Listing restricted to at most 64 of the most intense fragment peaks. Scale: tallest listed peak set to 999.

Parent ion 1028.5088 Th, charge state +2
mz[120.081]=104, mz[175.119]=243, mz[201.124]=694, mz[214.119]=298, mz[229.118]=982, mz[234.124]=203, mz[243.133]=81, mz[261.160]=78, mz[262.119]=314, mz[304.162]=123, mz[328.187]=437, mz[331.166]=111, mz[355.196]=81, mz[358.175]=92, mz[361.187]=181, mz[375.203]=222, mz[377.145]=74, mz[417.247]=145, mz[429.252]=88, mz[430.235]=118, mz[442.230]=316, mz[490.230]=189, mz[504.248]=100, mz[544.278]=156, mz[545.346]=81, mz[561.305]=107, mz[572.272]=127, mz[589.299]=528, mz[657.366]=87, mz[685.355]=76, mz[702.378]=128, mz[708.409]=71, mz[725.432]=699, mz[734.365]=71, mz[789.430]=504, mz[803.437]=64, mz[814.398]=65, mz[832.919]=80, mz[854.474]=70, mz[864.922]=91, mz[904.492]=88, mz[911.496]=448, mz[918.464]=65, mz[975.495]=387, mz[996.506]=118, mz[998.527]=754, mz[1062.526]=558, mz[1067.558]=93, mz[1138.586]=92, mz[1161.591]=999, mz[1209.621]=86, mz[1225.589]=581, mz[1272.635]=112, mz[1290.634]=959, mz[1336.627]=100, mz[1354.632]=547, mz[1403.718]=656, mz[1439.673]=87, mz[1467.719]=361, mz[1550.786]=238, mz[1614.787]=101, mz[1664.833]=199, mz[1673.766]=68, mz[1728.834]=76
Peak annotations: [(1161.591, "y10-CH4SO"), (229.118, "b2"), (1290.634, "y11-CH4SO"), (998.527, "y9-CH4SO"), (725.432, "y6-CH4SO"), (201.124, "a2"), (1403.718, "y12-CH4SO"), (1225.589, "y10"), (1062.526, "y9"), (1354.632, "y11"), (589.299, "b5"), (789.430, "y6"), (911.496, "y8-CH4SO"), (328.187, "b3"), (975.495, "y8"), (1467.719, "y12"), (442.230, "b4"), (262.119, "internal-NF"), (214.119, "internal-VN"), (175.119, "y1"), (1550.786, "y13-CH4SO"), (375.203, "internal-NFL"), (234.124, "internal-NF-CO"), (1664.833, "y14-CH4SO"), (361.187, "internal-VNF"), (417.247, "y3"), (702.378, "b6"), (572.272, "b5-NH3"), (304.162, "y2"), (996.506, "p-CH4SO^2"), (561.305, "a5"), (120.081, "imm. F"), (1614.787, "y13"), (1336.627, "y11-H2O"), (504.248, "internal-NFLE"), (864.922, "y14^2"), (545.346, "y4"), (243.133, "internal-LE"), (832.919, "y14-CH4SO^2"), (261.160, "internal-FL"), (685.355, "b6-NH3"), (1728.834, "y14"), (734.365, "y12^2"), (854.474, "y7-CH4SO"), (814.398, "b7-NH3"), (918.464, "y7")]
Best match: DLVNFLEYSGEPM(+15.99)KLER - 99%
Elemental formula: C91H142N22O30S
Precursor error: +2.3 ppm
Intensity explained: 89%
Source protein: Ubiquinol--cytochrome c reductase, cytochrome c1 (VC_0575, Q9KUE6)
Protein positions: 199-215
Organism: Vibrio cholerae
Observed mass: 2055.003 Da

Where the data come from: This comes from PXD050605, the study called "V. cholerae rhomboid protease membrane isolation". The sample analysed here came from Vibrio cholerae O1 biovar El Tor str. N16961. Membrane fractions of Vibrio cholerae wild type, a glpG deletion mutant and an rssP insertion mutant were compared by label-free proteomics. The aim was to find proteins that need the rhomboid proteases GlpG or RssP for membrane localization. Conditions of this sample: strain: N16961; material: membrane fraction; fraction: gel band 10. Digestion enzyme: trypsin. Tandem mass spectra were obtained on Orbitrap Fusion Lumos.